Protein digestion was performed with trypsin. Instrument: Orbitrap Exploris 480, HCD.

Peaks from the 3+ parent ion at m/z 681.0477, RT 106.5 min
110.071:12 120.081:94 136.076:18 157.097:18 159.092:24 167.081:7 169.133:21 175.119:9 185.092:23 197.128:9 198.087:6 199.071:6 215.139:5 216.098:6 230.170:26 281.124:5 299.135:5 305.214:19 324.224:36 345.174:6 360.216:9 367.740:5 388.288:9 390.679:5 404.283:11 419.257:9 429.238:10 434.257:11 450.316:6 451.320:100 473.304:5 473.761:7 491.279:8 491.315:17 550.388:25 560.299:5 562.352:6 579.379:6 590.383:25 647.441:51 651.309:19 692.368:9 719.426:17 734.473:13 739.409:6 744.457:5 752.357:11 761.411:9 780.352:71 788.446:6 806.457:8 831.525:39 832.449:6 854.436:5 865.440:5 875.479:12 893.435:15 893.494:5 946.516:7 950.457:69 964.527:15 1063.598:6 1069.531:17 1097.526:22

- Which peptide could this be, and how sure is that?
  (+304.21)-EGC(+57.02)EIGFIPSPVK(+304.21)
Chance of being right: 0.99

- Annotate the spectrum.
  y1 451.32; y2 550.39; y3 647.44; y3 2+ 324.22; y4 734.47; y4 2+ 367.74; y5 831.53; b1 434.26; b2 491.28; b3 651.31; b4 780.35; b5 893.44; b6 950.46; b7 1097.53; a4 752.36; a5 865.44; a7 1069.53; internal PS-CO 157.10; internal PS-H2O 167.08; internal PV-CO 169.13; internal PS 185.09; internal PV 197.13; immonium F 120.08; intact tag 305.21
Likely co-fragmented peptide: (+304.21)-VSVESSAVNTTLIVYDC(+57.02)QK(+304.21), 4+, precursor 681.12. Ions: b2 491.32; y2 579.38; b3 590.38; b4 719.43; y3 739.41; b5 806.46; y4 854.44; b6 893.49; b7 964.53; b8 1063.60